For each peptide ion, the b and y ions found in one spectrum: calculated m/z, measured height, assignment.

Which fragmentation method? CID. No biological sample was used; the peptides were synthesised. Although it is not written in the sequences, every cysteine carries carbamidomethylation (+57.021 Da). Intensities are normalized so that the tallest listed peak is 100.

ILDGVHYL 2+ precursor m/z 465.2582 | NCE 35
227.175|31.0 b2
295.165|2.0 y2
342.202|8.0 b3
399.224|14.0 b4
408.716|3.0 y7++
432.224|5.0 y3
498.292|2.0 b5
531.293|2.0 y4
588.314|11.0 y5
635.351|2.0 b6
703.341|100.0 y6
798.414|3.0 b7
816.425|8.0 y7

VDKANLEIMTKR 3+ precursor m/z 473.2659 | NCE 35
175.119|12.0 y1
202.634|1.0 y3++
215.103|8.0 b2
268.155|8.0 y4++
303.214|6.0 y2
321.184|2.0 b6++
324.697|50.0 y5++
343.198|5.0 b3
385.706|7.0 b7++
389.218|8.0 y6++
404.262|35.0 y3
414.235|6.0 b4
442.248|10.0 b8++
445.760|13.0 y7++
502.781|12.0 y8++
507.768|6.0 b9++
528.278|10.0 b5
535.302|46.0 y4
538.300|61.0 y9++
558.292|9.0 b10++
602.348|100.0 y10++
622.339|6.0 b11++
641.362|13.0 b6
648.386|34.0 y5
659.861|71.0 y11++
770.404|25.0 b7
777.429|7.0 y6
883.488|6.0 b8

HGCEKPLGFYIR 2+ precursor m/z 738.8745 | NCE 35
355.118|4.0 b3
451.266|5.0 y3
484.161|17.0 b4
497.298|3.0 y8++
561.819|1.0 y9++
595.277|2.0 b10++
598.335|4.0 y4
612.256|23.0 b5
641.834|30.0 y10++
651.819|5.0 b11++
655.356|11.0 y5
670.345|58.0 y11++
709.309|3.0 b6
768.440|3.0 y6
822.393|6.0 b7
865.493|100.0 y7
879.414|3.0 b8
993.588|26.0 y8
1026.483|5.0 b9
1122.631|17.0 y9
1189.546|2.0 b10
1282.661|22.0 y10
1302.630|7.0 b11
1339.683|9.0 y11

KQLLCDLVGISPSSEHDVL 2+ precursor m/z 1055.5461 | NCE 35
483.256|5.0 y4
612.299|2.0 y5
643.360|2.0 b5
699.331|2.0 y6
758.387|11.0 b6
786.363|3.0 y7
871.471|7.0 b7
882.951|5.0 b16++
883.416|27.0 y8
940.465|36.0 b17++
970.448|98.0 y9
989.999|58.0 b18++
991.499|4.0 y18++
1027.560|7.0 b9
1083.532|4.0 y10
1140.645|100.0 b10
1227.677|21.0 b11
1239.622|9.0 y12
1352.706|11.0 y13
1411.761|3.0 b13
1467.733|3.0 y14
1498.793|1.0 b14
1627.763|9.0 y15
1740.847|3.0 y16
1853.931|2.0 y17

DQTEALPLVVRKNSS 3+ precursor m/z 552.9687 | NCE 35
244.093|11.0 b2
345.140|2.0 b3
474.183|2.0 b4
500.301|8.0 y9++
545.220|2.0 b5
556.843|5.0 y10++
592.362|16.0 y11++
656.883|27.0 y12++
707.407|100.0 y13++
776.428|13.0 b14++

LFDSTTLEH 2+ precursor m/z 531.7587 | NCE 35
156.077|11.0 y1
261.160|28.0 b2
285.119|3.0 y2
376.187|16.0 b3
398.203|6.0 y3
401.682|1.0 y7++
463.219|10.0 b4
475.217|5.0 y8++
499.251|16.0 y4
564.266|4.0 b5
600.299|11.0 y5
665.314|5.0 b6
687.331|19.0 y6
778.398|2.0 b7
802.358|100.0 y7
907.441|12.0 b8
949.426|6.0 y8

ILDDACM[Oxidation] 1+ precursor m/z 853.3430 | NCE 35
326.084|100.0 y2
342.202|3.0 b3
397.121|35.0 y3
457.229|8.0 b4
512.148|23.0 y4
528.266|19.0 b5
627.175|62.0 y5
688.297|95.0 b6
740.259|13.0 y6

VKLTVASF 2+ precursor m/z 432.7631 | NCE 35
166.086|54.8 y1
228.171|28.8 b2
253.118|47.9 y2
324.155|27.4 y3
341.255|11.0 b3
350.224|16.4 b7++
383.229|6.8 y7++
423.224|100.0 y4
442.302|19.2 b4
524.271|12.3 y5
541.371|43.8 b5
612.408|43.8 b6
637.356|50.7 y6
699.440|56.2 b7
765.451|11.0 y7

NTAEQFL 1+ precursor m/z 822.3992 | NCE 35
279.170|2.0 y2
287.135|4.0 b3
407.229|8.0 y3
416.178|10.0 b4
536.271|6.0 y4
544.236|30.0 b5
607.309|7.0 y5
691.305|100.0 b6
708.356|2.0 y6